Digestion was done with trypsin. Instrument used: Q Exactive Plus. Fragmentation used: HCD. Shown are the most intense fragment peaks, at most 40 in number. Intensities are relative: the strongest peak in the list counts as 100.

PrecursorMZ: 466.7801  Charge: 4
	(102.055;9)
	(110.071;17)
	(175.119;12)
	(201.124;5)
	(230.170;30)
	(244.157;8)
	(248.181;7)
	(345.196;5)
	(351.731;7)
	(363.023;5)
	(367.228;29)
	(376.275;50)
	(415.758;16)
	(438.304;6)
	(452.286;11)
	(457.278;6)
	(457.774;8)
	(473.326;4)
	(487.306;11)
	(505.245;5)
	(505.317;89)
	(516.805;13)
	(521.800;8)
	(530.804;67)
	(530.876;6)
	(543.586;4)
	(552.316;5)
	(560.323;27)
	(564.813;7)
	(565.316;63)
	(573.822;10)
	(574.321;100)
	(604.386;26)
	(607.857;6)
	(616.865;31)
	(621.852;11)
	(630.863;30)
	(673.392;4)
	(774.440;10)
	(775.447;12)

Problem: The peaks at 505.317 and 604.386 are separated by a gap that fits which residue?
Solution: Measured gap 99.069 versus residue mass 99.068: a match to valine (V).

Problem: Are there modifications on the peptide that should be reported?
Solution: Reportable modification: yes; a TMT 6/10/11-plex tag on the N-terminus, a TMT 6/10/11-plex tag on K2 and a TMT 6/10/11-plex tag on K10.

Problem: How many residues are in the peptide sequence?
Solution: Residue count: 10.

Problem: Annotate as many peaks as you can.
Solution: 376.275 [y1] | 505.317 [y2] | 604.386 [y3] | 345.196 [b1] | 351.731 [b2²⁺] | 415.758 [b3²⁺] | 530.804 [b5²⁺] | 574.321 [b6²⁺] | 630.863 [b7²⁺] | 487.306 [y2-H2O] | 244.157 [y2-H2O²⁺] | 457.278 [b4-H2O²⁺] | 457.774 [b4-NH3²⁺] | 521.800 [b5-H2O²⁺] | 565.316 [b6-H2O²⁺] | 621.852 [b7-H2O²⁺] | 201.124 [int. SL] | 102.055 [Imm-E] | 230.170 [intact tag]

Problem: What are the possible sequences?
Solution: {"(+229.16)-DK(+229.16)QTESLVEK(+229.16)": 0.99}

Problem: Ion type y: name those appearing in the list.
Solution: y1, y2 and y3.